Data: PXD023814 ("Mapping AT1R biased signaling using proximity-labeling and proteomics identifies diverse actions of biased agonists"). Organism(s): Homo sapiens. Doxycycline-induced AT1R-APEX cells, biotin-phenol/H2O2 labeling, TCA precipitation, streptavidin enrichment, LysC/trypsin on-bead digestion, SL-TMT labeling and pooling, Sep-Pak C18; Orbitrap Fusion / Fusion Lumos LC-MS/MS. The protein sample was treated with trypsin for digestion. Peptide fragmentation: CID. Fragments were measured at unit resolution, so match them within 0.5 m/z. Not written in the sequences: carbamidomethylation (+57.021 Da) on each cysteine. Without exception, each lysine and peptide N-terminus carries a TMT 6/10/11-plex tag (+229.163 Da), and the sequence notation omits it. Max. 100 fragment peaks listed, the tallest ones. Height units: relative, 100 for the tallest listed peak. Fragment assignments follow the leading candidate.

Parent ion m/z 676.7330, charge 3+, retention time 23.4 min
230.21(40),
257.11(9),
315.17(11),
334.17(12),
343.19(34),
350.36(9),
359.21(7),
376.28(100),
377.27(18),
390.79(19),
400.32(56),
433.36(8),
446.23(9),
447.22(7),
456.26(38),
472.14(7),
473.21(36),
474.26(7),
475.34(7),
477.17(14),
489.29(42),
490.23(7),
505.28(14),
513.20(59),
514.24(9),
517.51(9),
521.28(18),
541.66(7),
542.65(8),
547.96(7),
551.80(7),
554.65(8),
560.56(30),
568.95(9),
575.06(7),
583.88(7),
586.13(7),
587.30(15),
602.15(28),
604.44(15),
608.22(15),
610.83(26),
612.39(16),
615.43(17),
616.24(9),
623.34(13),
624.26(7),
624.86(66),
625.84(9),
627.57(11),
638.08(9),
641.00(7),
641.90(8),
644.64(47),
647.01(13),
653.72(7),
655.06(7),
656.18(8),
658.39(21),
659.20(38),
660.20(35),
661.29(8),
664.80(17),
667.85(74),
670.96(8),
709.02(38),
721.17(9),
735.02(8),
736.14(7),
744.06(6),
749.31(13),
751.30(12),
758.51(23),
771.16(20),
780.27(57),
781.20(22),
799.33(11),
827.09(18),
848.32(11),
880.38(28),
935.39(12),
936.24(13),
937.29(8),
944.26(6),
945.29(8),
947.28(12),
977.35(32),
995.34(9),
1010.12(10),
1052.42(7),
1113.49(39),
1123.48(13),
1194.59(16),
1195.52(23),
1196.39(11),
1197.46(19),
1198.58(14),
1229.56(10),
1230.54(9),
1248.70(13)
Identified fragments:
- 376.28: y1
- 513.20: y2
- 257.11: y2^2+
- 612.39: y3
- 780.27: y5
- 390.79: y5^2+
- 995.34: y7
- 541.66: y8^2+
- 1229.56: y9
- 615.43: y9^2+
- 721.17: y11^2+
- 587.30: b1
- 343.19: b2^2+
- 799.33: b3
- 400.32: b3^2+
- 517.51: b5^2+
- 1248.70: b7
- 624.86: b7^2+
- 709.02: b9^2+
- 758.51: b10^2+
- 827.09: b11^2+
- 359.21: y1-17
- 670.96: prec-18^3+
- 377.27: y1 iso1
- 514.24: y2 iso1
- 781.20: y5 iso1
- 1230.54: y9 iso1
Best match: KPDFSSQPAVHK
Confidence in the match: 0.99
PTMs: only the fixed ones
Monoisotopic mass: 2027.1772 Da
Precursor mass error: -0.0 ppm
Matched intensity: 37%
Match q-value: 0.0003
Protein match: Fibroblast growth factor receptor 2 (FGFR2, P21802)
Protein positions: 406-417
Precursor neutral mass: 2027.177 Da
Residues whose order the peaks leave open: S6-Q7, P8-A9